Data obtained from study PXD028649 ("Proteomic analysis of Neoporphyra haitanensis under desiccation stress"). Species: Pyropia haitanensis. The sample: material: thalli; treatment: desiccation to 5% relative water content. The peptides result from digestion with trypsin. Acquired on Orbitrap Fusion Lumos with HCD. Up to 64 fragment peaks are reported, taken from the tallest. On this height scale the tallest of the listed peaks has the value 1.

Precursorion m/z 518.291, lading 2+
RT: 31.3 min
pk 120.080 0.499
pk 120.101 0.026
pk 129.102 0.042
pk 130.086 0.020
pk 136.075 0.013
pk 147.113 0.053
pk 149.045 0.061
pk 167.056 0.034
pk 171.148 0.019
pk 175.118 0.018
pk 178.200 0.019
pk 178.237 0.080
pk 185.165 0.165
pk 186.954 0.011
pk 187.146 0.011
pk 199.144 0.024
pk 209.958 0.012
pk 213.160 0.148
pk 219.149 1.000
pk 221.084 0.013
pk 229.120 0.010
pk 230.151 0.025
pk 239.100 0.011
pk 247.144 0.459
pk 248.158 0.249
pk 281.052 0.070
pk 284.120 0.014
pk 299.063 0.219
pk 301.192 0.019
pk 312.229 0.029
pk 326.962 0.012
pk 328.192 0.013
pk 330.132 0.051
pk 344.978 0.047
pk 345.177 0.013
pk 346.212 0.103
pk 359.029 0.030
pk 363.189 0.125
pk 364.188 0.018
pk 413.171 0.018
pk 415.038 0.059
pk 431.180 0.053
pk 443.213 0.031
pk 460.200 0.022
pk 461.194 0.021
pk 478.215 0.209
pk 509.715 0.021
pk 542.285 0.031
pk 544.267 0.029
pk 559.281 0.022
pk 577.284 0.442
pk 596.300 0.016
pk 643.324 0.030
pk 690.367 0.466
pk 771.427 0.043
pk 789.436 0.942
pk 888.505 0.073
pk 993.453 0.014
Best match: FVVIVDDTK (99%)
Modified residues: none
Intensity explained: 84%
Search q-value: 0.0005
Source protein: Uncharacterized protein (I4F81_008456, A0ACC3C727)
Residues: 119-127
Fragment matches: 120.08 -> imm. F, 129.10 -> y1-H2O, 130.09 -> y1-NH3, 147.11 -> y1, 171.15 -> internal VV-CO, 185.17 -> internal VI-CO, 199.14 -> internal VV, 213.16 -> internal VI, 219.15 -> a2, 230.15 -> y2-H2O, 247.14 -> b2, 248.16 -> y2, 312.23 -> internal VVI, 330.13 -> internal VDD, 345.18 -> y3-H2O, 346.21 -> b3, 363.19 -> y3, 431.18 -> internal VDDT, 443.21 -> internal IVDD, 460.20 -> y4-H2O, 478.22 -> y4, 577.28 -> y5, 690.37 -> y6, 771.43 -> y7-H2O, 789.44 -> y7, 888.51 -> y8